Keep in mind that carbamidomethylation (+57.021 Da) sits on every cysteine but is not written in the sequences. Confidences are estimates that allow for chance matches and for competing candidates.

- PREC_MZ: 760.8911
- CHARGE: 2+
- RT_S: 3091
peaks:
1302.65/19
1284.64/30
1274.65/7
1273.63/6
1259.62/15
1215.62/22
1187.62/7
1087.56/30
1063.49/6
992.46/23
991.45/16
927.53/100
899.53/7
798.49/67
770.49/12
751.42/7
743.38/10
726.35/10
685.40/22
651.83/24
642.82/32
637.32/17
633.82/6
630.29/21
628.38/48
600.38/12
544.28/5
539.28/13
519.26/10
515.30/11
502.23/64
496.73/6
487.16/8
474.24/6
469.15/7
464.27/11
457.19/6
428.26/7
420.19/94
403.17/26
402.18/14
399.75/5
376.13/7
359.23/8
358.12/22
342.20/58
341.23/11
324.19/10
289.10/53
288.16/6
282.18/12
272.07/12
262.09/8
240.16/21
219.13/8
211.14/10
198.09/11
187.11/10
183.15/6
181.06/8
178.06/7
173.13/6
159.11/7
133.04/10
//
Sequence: RAISSIGLECQSVT
Posterior probability: 99%
Other possibilities: none found
Chemical formula: C62H109N19O23S; Mass error: +0.8 ppm; Matched intensity: 48%; Bonds covered: 10 of 13; Source protein: Resistin (RETN, Q9HD89); Position in protein: 42-55; Observed mass: 1519.768 Da; Residues whose order the peaks leave open: R1-I3, V13-T14
Ions assigned:
- b9, 927.53
- b8, 798.49
- b6, 628.38
- b12-H2O^2, 642.82
- b12-H2O, 1284.64
- b10, 1087.56
- int LEC, 403.17
- b12^2, 651.83
- int CQS-H2O, 358.12
- b7, 685.40
- b11, 1215.62
- b12, 1302.65
- a8, 770.49
- a6, 600.38
- b3, 341.23
- b9^2, 464.27
- b5, 515.30
- immonium C(cam), 133.04
- y2, 219.13
- a9, 899.53
- a11, 1187.62
- b4, 428.26
- int CQS, 376.13
- y3-H2O, 288.16
- b8^2, 399.75
- b10^2, 544.28

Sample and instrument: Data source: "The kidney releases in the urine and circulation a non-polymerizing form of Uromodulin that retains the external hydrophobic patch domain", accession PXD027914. Sampled organism(s): Homo sapiens. The proteins were cleaved with chymotrypsin. Which fragmentation method? HCD.